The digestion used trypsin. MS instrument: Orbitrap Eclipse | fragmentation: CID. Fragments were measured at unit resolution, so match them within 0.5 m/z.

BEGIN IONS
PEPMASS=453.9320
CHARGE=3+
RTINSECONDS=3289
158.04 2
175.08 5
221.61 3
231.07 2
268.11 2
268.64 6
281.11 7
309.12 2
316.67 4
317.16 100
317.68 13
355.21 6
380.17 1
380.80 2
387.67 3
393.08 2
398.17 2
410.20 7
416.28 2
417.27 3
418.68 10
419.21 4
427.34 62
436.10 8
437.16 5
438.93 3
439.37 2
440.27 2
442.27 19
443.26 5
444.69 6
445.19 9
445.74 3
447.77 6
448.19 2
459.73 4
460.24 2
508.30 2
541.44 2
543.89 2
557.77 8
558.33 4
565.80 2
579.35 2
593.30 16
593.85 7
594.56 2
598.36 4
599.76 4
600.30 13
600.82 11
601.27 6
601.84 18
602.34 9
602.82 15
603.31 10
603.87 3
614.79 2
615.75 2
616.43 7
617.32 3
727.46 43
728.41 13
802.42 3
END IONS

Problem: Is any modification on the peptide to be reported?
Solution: Yes. Modification list: a TMTpro tag on the N-terminus.

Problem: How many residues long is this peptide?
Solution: A total of 9 residues.

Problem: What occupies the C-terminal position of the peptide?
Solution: The residue is arginine (R).

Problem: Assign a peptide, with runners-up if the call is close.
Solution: (tmtpro)-RGDWVPVAR
Estimated confidence: 0.99

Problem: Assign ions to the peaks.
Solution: 175.08 is y1; 221.61 is y4++; 317.16 is b3++; 410.20 is b4++; 442.27 is y4; 443.26 is y4 isotope; 459.73 is b5++; 557.77 is b7++; 593.30 is b8++; 727.46 is y6; 728.41 is y6 isotope

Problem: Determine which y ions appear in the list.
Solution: y1, y4 and y6.

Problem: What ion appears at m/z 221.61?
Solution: The annotation at m/z 221.61 is y4++, which stands for the last 4 residues (PVAR), charge 2+.

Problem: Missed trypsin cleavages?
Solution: Number missed: 1, directly after R1.

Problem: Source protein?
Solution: Oxidoreductase, Gfo/Idh/MocA family (KY5_1070c, A0A291Q3J5), residues 248 to 256; number of other genes with the same peptide: 1.